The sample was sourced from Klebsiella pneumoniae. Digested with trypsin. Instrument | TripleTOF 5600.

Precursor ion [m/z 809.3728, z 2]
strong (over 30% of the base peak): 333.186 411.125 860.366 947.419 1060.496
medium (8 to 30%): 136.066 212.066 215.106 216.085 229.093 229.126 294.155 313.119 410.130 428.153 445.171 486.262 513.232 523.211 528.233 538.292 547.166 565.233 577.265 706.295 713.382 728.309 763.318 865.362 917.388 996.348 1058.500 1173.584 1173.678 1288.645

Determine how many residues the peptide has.
Residues: 15.

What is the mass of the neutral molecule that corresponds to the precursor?
Mass (neutral) 1616.731 Da, computed as (m/z − 1.00728) × 2.

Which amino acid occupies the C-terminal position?
Arginine (R).

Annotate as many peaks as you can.
212.066 = b2-NH3; 229.093 = b2; 313.119 = b3-NH3; 333.186 = y3; 445.171 = b4; 577.265 = y5; 706.295 = y6; 763.318 = y7; 860.366 = y8; 947.419 = y9; 1060.496 = y10; 1173.584 = y11

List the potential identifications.
NNTDLLSPGEEDTGR (confidence 99%)

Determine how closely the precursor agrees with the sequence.
m/z calculated: 809.3712. Resulting error: +2.0 ppm.